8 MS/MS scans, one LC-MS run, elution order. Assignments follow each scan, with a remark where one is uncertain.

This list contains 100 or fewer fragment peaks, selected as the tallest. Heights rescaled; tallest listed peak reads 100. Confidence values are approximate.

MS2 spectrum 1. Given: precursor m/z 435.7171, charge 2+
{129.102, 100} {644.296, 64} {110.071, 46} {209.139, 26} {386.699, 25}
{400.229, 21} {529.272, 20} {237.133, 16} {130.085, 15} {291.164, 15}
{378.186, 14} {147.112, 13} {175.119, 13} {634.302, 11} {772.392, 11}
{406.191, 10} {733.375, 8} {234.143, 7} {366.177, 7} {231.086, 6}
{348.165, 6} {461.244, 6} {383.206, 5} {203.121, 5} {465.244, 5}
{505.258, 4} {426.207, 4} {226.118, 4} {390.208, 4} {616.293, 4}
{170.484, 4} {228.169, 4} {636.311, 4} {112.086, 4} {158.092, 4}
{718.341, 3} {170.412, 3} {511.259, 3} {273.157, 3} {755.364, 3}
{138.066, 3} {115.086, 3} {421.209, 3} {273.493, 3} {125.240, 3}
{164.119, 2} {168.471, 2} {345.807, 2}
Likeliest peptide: HVEVN[+0.9840]GSK
Estimated confidence: 99%
Modifications: deamidation on N5
Protein's organism: Homo sapiens
Peaks accounted for: 110.071 is H immonium, 129.102 is y1-H2O+, 130.085 is y1-NH3+, 147.112 is y1+, 209.139 is a2+, 234.143 is y2+, 237.133 is b2+, 273.157 is y3-H2O+, 291.164 is y3+, 348.165 is b3-H2O+, 366.177 is b3+, 406.191 is y4+, 465.244 is b4+, 505.258 is y5+, 616.293 is y6-H2O+, 634.302 is y6+, 733.375 is y7+

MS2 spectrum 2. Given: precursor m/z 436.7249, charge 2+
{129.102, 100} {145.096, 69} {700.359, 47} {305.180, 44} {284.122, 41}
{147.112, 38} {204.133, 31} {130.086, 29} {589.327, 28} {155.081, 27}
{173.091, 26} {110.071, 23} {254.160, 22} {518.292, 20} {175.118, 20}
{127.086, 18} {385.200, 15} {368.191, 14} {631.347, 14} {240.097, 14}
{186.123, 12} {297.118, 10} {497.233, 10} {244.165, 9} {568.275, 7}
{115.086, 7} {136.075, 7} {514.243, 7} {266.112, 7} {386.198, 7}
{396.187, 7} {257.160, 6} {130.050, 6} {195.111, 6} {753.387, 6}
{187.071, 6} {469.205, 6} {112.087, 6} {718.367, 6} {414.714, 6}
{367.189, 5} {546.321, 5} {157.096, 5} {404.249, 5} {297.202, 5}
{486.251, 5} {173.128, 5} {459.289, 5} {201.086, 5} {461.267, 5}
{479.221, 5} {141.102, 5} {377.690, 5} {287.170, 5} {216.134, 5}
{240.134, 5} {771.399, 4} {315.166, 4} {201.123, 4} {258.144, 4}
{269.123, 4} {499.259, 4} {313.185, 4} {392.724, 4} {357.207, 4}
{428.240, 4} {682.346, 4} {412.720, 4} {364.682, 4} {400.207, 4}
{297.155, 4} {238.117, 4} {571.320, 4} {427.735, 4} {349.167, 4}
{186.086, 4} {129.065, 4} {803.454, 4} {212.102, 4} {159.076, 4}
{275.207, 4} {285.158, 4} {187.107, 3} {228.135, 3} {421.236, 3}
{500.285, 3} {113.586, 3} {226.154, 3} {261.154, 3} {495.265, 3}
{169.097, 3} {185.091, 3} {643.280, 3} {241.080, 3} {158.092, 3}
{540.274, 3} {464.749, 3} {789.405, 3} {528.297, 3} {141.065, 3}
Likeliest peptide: TAE[-18.0106]AGGVTGK
Estimated confidence: 90%
Modifications: dehydration on E3
Protein's organism: Homo sapiens
Peaks accounted for: 129.065 is internal AG, 129.102 is y1-H2O+, 130.086 is y1-NH3+, 141.065 is internal TG-H2O, 145.096 is a2+, 147.112 is y1+, 155.081 is b2-H2O+, 157.096 is internal GV, 159.076 is internal TG, 173.091 is b2+, 173.128 is internal VT-CO, 186.086 is internal AGG, 186.123 is y2-H2O+, 187.107 is y2-NH3+, 201.123 is internal VT, 204.133 is y2+, 240.097 is internal E[-18.0106]AG, 240.134 is internal GVT-H2O, 258.144 is internal GVT, 266.112 is b3-H2O+, 284.122 is b3+, 287.170 is y3-H2O+, 297.118 is internal E[-18.0106]AGG, 305.180 is y3+, 315.166 is internal GGVT, 377.690 is y9-NH3++, 386.198 is y9++, 404.249 is y4+, 461.267 is y5+, 469.205 is b6+, 500.285 is y6-H2O+, 518.292 is y6+, 540.274 is a7+, 568.275 is b7+, 571.320 is y7-H2O+, 589.327 is y7+, 682.346 is y8-H2O+, 700.359 is y8+, 753.387 is y9-H2O+, 771.399 is y9+

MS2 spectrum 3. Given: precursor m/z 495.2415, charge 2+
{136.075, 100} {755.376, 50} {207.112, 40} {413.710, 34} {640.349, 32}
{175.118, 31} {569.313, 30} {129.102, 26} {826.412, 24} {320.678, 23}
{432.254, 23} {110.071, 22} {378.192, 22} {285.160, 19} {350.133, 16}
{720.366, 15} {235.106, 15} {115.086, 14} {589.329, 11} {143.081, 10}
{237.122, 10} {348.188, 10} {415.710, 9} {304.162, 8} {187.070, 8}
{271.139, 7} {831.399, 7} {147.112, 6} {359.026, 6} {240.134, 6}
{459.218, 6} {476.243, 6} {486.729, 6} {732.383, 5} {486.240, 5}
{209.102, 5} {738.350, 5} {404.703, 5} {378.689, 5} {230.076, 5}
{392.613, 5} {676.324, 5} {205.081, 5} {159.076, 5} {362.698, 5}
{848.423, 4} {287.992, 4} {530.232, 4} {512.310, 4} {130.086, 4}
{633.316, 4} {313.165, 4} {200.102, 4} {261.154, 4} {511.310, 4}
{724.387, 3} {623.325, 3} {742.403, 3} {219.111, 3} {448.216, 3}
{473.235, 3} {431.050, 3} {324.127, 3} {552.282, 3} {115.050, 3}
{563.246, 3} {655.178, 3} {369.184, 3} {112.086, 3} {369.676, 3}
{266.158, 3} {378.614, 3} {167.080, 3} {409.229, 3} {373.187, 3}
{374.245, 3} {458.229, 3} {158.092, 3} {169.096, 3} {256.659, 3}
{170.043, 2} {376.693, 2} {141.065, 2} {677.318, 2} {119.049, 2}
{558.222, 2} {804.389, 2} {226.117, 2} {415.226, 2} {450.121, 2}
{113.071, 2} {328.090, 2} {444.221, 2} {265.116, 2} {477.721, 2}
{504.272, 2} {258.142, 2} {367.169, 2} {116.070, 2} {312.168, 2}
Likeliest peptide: YADAHKER
Estimated confidence: 99%
Modifications: none
Protein's organism: Homo sapiens
Peaks accounted for: 110.071 is H immonium, 112.086 is R-NH3 immonium, 136.075 is Y immonium, 158.092 is y1-NH3+, 159.076 is internal AD-CO, 175.118 is y1+, 187.070 is internal AD, 207.112 is a2+, 209.102 is internal AH, 235.106 is b2+, 240.134 is internal KE-H2O, 258.142 is internal KE, 266.158 is internal HK, 285.160 is y4++, 304.162 is y2+, 312.168 is y5-NH3++, 320.678 is y5++, 324.127 is internal DAH, 350.133 is b3+, 369.184 is y6-H2O++, 369.676 is y6-NH3++, 378.192 is y6++, 404.703 is y7-H2O++, 413.710 is y7++, 415.226 is y3-NH3+, 432.254 is y3+, 486.240 is precursor-H2O++, 486.729 is precursor-NH3++, 552.282 is y4-NH3+, 569.313 is y4+, 623.325 is y5-NH3+, 640.349 is y5+, 738.350 is y6-NH3+, 755.376 is y6+, 826.412 is y7+

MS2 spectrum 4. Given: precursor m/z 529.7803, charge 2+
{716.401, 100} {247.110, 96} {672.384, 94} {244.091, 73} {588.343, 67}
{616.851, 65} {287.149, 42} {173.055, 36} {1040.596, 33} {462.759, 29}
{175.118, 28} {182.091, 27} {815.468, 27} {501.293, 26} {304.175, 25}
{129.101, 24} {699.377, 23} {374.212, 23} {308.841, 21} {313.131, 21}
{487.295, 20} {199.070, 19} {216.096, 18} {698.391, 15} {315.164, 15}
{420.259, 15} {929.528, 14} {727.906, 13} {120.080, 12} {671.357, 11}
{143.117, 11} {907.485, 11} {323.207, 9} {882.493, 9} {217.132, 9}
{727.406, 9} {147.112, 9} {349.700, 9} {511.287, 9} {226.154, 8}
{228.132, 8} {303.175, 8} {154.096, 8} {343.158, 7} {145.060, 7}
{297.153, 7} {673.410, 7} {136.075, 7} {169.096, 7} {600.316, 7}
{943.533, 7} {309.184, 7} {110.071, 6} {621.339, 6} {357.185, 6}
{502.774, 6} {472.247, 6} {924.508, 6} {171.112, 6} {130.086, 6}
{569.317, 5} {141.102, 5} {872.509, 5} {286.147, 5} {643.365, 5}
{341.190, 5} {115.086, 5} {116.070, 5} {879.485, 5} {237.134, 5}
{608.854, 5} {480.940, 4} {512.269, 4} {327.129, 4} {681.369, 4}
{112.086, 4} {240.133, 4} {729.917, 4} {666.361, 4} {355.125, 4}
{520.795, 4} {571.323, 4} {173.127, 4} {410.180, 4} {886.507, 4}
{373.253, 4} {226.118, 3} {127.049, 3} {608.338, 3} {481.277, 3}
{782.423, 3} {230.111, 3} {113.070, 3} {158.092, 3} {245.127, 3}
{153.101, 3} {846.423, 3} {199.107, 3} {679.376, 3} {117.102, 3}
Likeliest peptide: N[+0.9840]GAVQTIAQR
Estimated confidence: 99%
Modifications: deamidation on N1
Protein's organism: Homo sapiens
Peaks accounted for: 112.086 is R-NH3 immonium, 145.060 is a2+, 158.092 is y1-NH3+, 173.055 is b2+, 175.118 is y1+, 216.096 is a3+, 228.132 is internal GAV, 244.091 is b3+, 286.147 is y2-NH3+, 303.175 is y2+, 315.164 is a4+, 343.158 is b4+, 349.700 is y6-H2O++, 357.185 is y3-NH3+, 374.212 is y3+, 487.295 is y4+, 588.343 is y5+, 698.391 is y6-H2O+, 699.377 is y6-NH3+, 716.401 is y6+, 815.468 is y7+, 886.507 is y8+, 943.533 is y9+

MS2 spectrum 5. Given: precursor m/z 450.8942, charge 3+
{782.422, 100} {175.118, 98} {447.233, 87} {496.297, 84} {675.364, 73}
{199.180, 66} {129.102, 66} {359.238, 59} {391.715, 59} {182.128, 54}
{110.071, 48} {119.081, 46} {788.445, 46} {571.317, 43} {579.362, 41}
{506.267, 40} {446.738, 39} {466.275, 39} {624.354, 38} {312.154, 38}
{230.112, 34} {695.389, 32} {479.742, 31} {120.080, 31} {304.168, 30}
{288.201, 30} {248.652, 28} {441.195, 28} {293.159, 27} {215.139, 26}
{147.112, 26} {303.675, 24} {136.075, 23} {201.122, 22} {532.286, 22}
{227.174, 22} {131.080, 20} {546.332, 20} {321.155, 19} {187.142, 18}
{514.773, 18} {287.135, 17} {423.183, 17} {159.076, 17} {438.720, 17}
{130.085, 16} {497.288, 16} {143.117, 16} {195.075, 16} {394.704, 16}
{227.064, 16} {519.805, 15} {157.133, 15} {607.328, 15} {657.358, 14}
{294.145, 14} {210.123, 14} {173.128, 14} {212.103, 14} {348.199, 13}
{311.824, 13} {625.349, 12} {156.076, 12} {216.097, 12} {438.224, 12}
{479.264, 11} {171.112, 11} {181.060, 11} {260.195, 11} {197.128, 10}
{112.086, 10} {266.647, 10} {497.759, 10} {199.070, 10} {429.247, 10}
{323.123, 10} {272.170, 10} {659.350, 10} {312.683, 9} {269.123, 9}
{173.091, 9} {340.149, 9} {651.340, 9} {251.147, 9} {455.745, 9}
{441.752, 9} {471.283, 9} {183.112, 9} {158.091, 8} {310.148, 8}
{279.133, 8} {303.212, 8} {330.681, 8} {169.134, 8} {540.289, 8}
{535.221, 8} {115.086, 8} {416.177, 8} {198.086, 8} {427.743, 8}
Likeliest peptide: ED[-18.0106]ITQSAQHALR
Estimated confidence: 50%
Close rivals: E[-18.0106]DITQSAQHALR, probability 35%; something else, probability 15%
Protein's organism: Homo sapiens
Peaks accounted for for the leading candidate: 110.071 is H immonium, 112.086 is R-NH3 immonium, 131.080 is internal SA-CO, 158.091 is y1-NH3+, 159.076 is internal SA, 175.118 is y1+, 187.142 is internal IT-CO, 197.128 is internal IT-H2O, 198.086 is internal QS-H2O, 199.070 is a2+, 212.103 is internal TQ-H2O, 215.139 is internal IT, 216.097 is internal QS, 227.064 is b2+, 230.112 is internal TQ, 248.652 is y4++, 269.123 is internal QSA-H2O, 287.135 is internal QSA, 288.201 is y2+, 304.168 is y5-NH3++, 312.154 is a3+, 312.683 is y5++, 340.149 is b3+, 348.199 is y6++, 359.238 is y3+, 391.715 is y7++, 423.183 is b4-H2O+, 441.195 is b4+, 446.738 is y8-H2O++, 447.233 is y8-NH3++, 455.745 is y8++, 496.297 is y4+, 497.759 is y9-NH3++, 506.267 is y9++, 607.328 is y5-NH3+, 624.354 is y5+, 695.389 is y6+, 782.422 is y7+

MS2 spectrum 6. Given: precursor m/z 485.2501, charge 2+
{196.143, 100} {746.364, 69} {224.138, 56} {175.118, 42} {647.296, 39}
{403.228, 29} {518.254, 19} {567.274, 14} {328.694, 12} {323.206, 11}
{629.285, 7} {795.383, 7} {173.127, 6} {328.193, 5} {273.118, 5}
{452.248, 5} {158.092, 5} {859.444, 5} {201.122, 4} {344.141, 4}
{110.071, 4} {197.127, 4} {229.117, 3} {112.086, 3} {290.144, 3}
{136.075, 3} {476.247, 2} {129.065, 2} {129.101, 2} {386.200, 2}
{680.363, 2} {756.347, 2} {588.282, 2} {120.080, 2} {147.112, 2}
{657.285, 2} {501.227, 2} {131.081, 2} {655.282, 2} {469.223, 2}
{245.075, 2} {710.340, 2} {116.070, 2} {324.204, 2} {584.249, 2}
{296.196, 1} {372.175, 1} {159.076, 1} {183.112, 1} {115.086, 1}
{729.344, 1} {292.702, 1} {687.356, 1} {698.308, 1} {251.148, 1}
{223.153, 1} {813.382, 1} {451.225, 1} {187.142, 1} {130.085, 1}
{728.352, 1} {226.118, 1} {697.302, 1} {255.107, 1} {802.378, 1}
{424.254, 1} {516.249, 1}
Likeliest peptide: unknown

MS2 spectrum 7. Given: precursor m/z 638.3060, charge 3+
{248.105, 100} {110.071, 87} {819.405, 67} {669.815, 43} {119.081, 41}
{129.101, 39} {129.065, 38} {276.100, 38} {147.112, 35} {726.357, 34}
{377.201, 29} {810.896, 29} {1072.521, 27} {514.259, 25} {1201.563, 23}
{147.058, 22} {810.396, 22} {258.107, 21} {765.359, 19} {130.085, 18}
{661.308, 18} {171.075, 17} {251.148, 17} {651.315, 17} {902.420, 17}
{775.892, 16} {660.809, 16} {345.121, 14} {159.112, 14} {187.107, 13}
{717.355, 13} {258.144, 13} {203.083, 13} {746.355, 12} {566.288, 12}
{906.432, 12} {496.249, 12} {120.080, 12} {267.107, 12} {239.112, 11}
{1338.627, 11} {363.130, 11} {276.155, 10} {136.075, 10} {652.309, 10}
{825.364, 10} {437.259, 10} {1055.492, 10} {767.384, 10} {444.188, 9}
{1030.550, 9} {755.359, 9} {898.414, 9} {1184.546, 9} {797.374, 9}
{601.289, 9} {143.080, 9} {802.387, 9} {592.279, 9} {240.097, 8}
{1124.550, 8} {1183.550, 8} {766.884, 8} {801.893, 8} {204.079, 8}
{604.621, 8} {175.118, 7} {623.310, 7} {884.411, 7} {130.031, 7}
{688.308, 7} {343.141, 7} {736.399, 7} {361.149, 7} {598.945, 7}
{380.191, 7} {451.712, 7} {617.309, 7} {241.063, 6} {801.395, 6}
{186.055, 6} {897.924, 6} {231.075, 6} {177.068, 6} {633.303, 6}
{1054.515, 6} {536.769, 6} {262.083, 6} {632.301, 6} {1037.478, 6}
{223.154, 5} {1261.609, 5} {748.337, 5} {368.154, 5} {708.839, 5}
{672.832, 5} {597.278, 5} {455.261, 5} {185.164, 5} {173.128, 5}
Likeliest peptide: TC[+71.0371]SVLHEGLHNHHTEK
Estimated confidence: 90%
Peaks accounted for: 110.071 is H immonium, 129.101 is y1-H2O+, 130.085 is y1-NH3+, 147.112 is y1+, 159.112 is internal SV-CO, 187.107 is internal SV, 223.154 is internal LH-CO, 239.112 is internal HT, 248.105 is a2+, 251.148 is internal LH, 258.144 is y2-H2O+, 262.083 is internal C[+71.0371]S, 267.107 is internal HE, 276.100 is b2+, 276.155 is y2+, 345.121 is b3-H2O+, 363.130 is b3+, 368.154 is internal HTE, 377.201 is y3+, 380.191 is internal LHE, 444.188 is b4-H2O+, 451.712 is y7++, 496.249 is y4-H2O+, 514.259 is y4+, 536.769 is y9++, 592.279 is y10-H2O++, 601.289 is y10++, 604.621 is y15+++, 632.301 is precursor-H2O+++, 633.303 is y5-H2O+, 651.315 is y5+, 660.809 is y11-H2O++, 661.308 is y11-NH3++, 669.815 is y11++, 717.355 is y12-H2O++, 726.357 is y12++, 748.337 is y6-NH3+, 765.359 is y6+, 766.884 is y13-H2O++, 767.384 is y13-NH3++, 775.892 is y13++, 810.396 is y14-H2O++, 810.896 is y14-NH3++, 819.405 is y14++, 884.411 is y7-H2O+, 897.924 is y15-NH3++, 902.420 is y7+, 906.432 is y15++, 1054.515 is y9-H2O+, 1055.492 is y9-NH3+, 1072.521 is y9+, 1183.550 is y10-H2O+, 1184.546 is y10-NH3+, 1201.563 is y10+, 1338.627 is y11+

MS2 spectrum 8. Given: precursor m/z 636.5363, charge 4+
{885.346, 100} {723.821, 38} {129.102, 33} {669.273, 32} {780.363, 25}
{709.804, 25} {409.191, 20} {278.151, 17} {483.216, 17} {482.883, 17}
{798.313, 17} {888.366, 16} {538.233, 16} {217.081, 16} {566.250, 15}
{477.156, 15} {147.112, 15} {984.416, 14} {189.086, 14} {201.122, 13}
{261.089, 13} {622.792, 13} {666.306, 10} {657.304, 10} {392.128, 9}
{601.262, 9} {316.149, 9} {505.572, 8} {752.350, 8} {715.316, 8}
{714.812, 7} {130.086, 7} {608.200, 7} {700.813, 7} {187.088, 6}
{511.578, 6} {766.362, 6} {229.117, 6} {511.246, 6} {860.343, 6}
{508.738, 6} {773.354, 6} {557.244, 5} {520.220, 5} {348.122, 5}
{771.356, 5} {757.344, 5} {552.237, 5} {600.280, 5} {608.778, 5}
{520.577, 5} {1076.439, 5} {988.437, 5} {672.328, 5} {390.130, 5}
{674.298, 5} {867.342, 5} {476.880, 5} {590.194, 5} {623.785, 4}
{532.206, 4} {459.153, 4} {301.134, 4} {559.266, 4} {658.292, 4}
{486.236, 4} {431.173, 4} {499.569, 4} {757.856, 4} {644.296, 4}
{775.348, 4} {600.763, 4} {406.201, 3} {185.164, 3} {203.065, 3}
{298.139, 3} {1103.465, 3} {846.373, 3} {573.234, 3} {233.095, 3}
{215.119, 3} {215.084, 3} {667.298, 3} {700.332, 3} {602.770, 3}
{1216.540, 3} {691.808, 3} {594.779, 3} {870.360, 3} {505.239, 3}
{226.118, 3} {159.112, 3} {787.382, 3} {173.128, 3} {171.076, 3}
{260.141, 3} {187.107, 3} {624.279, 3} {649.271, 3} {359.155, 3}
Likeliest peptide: M[+15.9949]LKD[-18.0106]DATDKDLSDLVSEMEMMK
Estimated confidence: 55%
Close rivals: M[+15.9949]LKDD[-18.0106]ATDKDLSDLVSEMEMMK, probability 30%; something else, probability 15%
Protein's organism: Homo sapiens
Peaks accounted for for the leading candidate: 129.102 is y1-H2O+, 130.086 is y1-NH3+, 147.112 is y1+, 159.112 is internal VS-CO, 173.128 is internal LS-CO, 187.107 is internal VS, 189.086 is internal TD-CO, 201.122 is internal LS, 203.065 is internal SD, 217.081 is internal TD, 226.118 is internal KD[-18.0106], 229.117 is internal DL, 233.095 is internal EM-CO, 260.141 is y2-H2O+, 261.089 is internal EM, 278.151 is y2+, 298.139 is internal DLS-H2O, 301.134 is b5++, 316.149 is internal DLS, 348.122 is internal SEM, 359.155 is internal DKD, 390.130 is internal EME, 392.128 is internal MEM, 409.191 is y3+, 431.173 is internal DLSD, 482.883 is b13+++, 483.216 is b13+++ isotope, 486.236 is b4+, 508.738 is b9++, 520.220 is y4-H2O+, 520.577 is b14+++, 538.233 is y4+, 557.244 is b10-H2O++, 566.250 is b10++, 601.262 is b5+, 622.792 is b11++, 657.304 is b12-H2O++, 666.306 is b12++, 669.273 is y5+, 714.812 is b13-H2O++, 715.316 is b13-H2O++ isotope, 723.821 is b13++, 771.356 is b14-H2O++, 780.363 is b14++, 798.313 is y6+, 867.342 is y7-H2O+, 870.360 is b8-H2O+, 885.346 is y7+, 888.366 is b8+, 984.416 is y8+

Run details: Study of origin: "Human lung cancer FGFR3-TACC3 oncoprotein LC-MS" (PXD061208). The biological material was derived from Homo sapiens. The study looks for interaction partners that may mediate oncogenesis driven by the FGFR3-TACC3 fusion in lung cancer. FLAG immunoprecipitates from A549 cells expressing FGFR3 or one of two FGFR3-TACC3 fusion variants (FTS, FTL) were analysed by label-free quantitative proteomics. RIPA lysis, anti-FLAG M2 bead immunoprecipitation, FASP trypsin digestion; nanoLC (C18, 60 min gradient) on Orbitrap Exploris 480 with FAIMS (-40/-60 V), DDA HCD, label-free. The sample: strain: A549; material: cell lysate immunoprecipitate; extract: anti-FLAG immunoprecipitation. Digestion was done with trypsin. Mass spectrometer Orbitrap Exploris 480, fragmentation HCD.